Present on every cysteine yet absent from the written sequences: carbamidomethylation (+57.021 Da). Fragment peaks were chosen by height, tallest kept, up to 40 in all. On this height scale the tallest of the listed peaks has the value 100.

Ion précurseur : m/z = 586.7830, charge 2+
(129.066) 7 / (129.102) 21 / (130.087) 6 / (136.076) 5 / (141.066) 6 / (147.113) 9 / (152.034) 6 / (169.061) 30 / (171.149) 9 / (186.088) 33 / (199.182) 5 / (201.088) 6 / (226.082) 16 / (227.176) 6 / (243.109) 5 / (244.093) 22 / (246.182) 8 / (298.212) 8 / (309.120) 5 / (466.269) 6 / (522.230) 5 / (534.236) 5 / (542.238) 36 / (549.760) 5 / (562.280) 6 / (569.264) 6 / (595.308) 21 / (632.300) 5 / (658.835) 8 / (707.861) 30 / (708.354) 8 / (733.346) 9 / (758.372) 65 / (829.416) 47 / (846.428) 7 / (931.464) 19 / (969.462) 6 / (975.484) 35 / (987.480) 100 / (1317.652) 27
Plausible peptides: {"GQGTAYEGYVK": "near certain, 99%"}
Theoretical neutral mass: 1171.5510 Da
Intensity explained: 57%
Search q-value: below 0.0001
Neutral mass: 1171.551 Da
Residues the ladder does not order: G1-Q2, G8-Y9
Fragment annotation: y1-H2O (129.10) | y1-NH3 (130.09) | immonium Y (136.08) | y1 (147.11) | b2-NH3 (169.06) | b2 (186.09) | b3-NH3 (226.08) | b3 (243.11) | y2 (246.18) | y4 (466.27) | y10-NH3²⁺ (549.76) | y5 (595.31) | y6 (758.37) | y7 (829.42) | y9-H2O (969.46) | y9 (987.48)

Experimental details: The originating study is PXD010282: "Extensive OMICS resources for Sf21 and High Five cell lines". Species listed for the study: Spodoptera frugiperda and Trichoplusia ni. Sample conditions: strain: High Five; material: cells; extract: tryptic peptides, high pH reversed-phase prefractionated; method: MaxQuant Andromeda peak list, HCD FTMS. The sample was digested using trypsin. Processing: isotope clusters collapsed and converted to charge 1; other peaks left as measured.